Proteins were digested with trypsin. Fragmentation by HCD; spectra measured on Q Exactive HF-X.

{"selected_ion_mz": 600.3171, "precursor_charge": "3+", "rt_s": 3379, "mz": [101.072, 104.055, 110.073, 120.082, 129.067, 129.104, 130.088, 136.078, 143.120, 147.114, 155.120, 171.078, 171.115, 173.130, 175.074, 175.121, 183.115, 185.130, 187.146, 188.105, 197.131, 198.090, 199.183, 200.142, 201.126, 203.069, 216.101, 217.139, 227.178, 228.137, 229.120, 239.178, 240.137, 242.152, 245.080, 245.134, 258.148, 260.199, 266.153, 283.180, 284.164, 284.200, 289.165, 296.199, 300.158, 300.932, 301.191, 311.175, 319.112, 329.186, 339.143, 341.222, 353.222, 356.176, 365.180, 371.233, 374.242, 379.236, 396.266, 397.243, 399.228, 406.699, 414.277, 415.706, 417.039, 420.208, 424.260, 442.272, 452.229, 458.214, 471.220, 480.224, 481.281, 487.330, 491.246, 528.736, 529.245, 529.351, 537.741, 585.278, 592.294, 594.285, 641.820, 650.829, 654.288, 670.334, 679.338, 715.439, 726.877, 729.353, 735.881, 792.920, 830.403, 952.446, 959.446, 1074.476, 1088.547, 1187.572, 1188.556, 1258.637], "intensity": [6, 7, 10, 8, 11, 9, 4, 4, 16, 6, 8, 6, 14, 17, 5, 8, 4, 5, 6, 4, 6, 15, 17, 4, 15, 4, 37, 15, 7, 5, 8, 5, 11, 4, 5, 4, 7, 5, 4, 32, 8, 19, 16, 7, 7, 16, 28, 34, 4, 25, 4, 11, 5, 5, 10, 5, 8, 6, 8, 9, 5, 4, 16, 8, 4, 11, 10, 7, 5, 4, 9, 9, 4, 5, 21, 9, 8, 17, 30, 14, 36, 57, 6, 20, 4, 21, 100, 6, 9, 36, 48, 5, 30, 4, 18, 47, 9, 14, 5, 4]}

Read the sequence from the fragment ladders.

Precursor (3+) at m/z 600.3171: neutral mass 1797.929 Da.

Reading the y ions from the C-terminus, with water plus a proton (19.018) as the start:
y1 175.121: +156.103 = R
y 289.165: +114.044 = possibly N, or G + G
y 420.208: +131.043 = M
y 491.246: +71.038 = A
y 592.294: +101.048 = T
y 729.353: +137.059 = H
y 830.403: +101.050 = T
y 959.446: +129.043 = E
y 1074.476: +115.030 = D
y 1187.572: +113.096 = L/I
What is left from the last y ion to MH+: 611.36 = a gap of unknown composition

b ladder (N-terminus first), start = proton (1.007):
b 129.067: +128.060 = a gap consistent with Q, or A + G
b 216.101: +87.034 = S
b 329.186: +113.085 = L/I
b 442.272: +113.086 = L/I

Between the cleavages of b 442.272 and y 1187.572, by the precursor mass: 170.10 = a gap consistent with A + V, or G + L/I

Result: [gap 128.060]SLL[gap 170.10]LDETHTAM[gap 114.044]R, incomplete where a mass is shown. Leu and Ile weigh the same, so both are written L.

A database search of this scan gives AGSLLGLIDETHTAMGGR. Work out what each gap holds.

128.060 = AG (calculated 128.059)
170.10 = GL (calculated 170.106)
114.044 = GG (calculated 114.043)
Total: 1797.904 Da calculated, 1797.929 Da from the precursor.

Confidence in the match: confident
Ions assigned: 101.072 a2; 104.055 immonium M; 110.073 immonium H; 129.067 b2; 143.120 int LG-CO; 171.115 int LG; 173.130 int SL-CO; 175.121 y1; 183.115 int SL-H2O; 188.105 a3; 198.090 b3-H2O; 199.183 int LL-CO; 201.126 int SL; 216.101 b3; 227.178 int LL; 229.120 int ID; 240.137 int GSL-H2O; 245.080 int DE; 258.148 int GSL; 284.200 int LLG; 289.165 y3; 301.191 a4; 311.175 b4-H2O; 329.186 b4; 356.176 y7-H2O^2; 365.180 y7^2; 371.233 int GSLL; 399.228 int GLID; 406.699 y8-H2O^2; 414.277 a5; 415.706 y8^2; 420.208 y4; 424.260 b5-H2O; 442.272 b5; 471.220 y9-H2O^2; 480.224 y9^2; 481.281 b6-H2O; 491.246 y5; 528.736 y10-H2O^2; 537.741 y10^2; 585.278 y11-H2O^2; 592.294 y6; 594.285 y11^2; 641.820 y12-H2O^2; 650.829 y12^2; 670.334 y13-H2O^2; 679.338 y13^2; 726.877 y14-H2O^2; 729.353 y7; 735.881 y14^2; 830.403 y8; 959.446 y9; 1074.476 y10; 1187.572 y11